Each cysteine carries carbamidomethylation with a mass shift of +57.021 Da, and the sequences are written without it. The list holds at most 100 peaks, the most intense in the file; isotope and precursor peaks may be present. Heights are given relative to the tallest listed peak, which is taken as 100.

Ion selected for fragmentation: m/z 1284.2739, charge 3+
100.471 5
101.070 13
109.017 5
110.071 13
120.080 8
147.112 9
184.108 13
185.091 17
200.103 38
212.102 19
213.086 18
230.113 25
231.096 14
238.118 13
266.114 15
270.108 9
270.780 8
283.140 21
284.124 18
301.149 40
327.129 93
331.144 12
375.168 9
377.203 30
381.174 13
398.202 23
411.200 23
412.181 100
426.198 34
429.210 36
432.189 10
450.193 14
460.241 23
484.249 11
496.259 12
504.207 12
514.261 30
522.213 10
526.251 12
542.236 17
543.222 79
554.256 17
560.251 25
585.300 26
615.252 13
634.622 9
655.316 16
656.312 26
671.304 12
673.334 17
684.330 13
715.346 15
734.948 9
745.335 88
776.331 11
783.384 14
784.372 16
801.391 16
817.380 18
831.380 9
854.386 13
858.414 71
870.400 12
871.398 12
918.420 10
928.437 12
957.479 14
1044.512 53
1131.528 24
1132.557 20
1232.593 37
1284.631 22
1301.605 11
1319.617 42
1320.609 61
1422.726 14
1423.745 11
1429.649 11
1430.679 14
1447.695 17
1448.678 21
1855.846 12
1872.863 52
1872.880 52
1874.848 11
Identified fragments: 147.112: y1; 377.203: y3; 514.261: y4; 585.300: y5; 745.335: y6; 858.414: y7; 957.479: y8; 1044.512: y9; 1131.528: y10; 1232.593: y11; 1319.617: y12; 1447.695: y13; 831.380: y15²⁺; 1872.880: y17; 230.113: b2; 301.149: b3; 429.210: b4; 560.251: b5; 673.334: b6; 801.391: b7; 496.259: y4-H2O; 1301.605: y12-H2O; 1429.649: y13-H2O; 1430.679: y13-NH3; 715.346: y13-H2O²⁺; 1855.846: y17-NH3; 928.437: y17-NH3²⁺; 1320.609: y24-H2O²⁺; 212.102: b2-H2O; 213.086: b2-NH3; 283.140: b3-H2O; 284.124: b3-NH3; 411.200: b4-H2O; 412.181: b4-NH3; 542.236: b5-H2O; 543.222: b5-NH3; 655.316: b6-H2O; 656.312: b6-NH3; 783.384: b7-H2O; 784.372: b7-NH3; 870.400: b8-H2O; 871.398: b8-NH3; 101.070: a1; 200.103: int(AQ); 231.096: int(TE); 327.129: int(PND); 331.144: int(AQM); 426.198: int(PNDV); 432.189: int(TAQM); 554.256: int(PNDVQ); 110.071: immonium H; 120.080: immonium F
Proposed sequence: QTAQMLQSFGTELAETELPNDVQSTSSVLCAHTEK (near certain)
PTMs: only the fixed ones
Elemental formula: C161H260N44O61S2
Monoisotopic mass: 3849.8037 Da
Cleavages seen: 20 of 34
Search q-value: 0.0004
Residues whose order the peaks leave open: Q1-T2, S8-L18, P19-N20, D21-V22, T33-E34

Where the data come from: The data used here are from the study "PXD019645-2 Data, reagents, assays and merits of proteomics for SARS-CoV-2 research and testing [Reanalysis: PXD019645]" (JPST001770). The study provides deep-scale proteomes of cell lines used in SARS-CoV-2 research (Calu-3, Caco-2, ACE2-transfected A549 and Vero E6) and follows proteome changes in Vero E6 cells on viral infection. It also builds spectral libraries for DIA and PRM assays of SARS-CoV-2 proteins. Digestion: trypsin. Measurements were performed with Orbitrap Fusion Lumos as the instrument.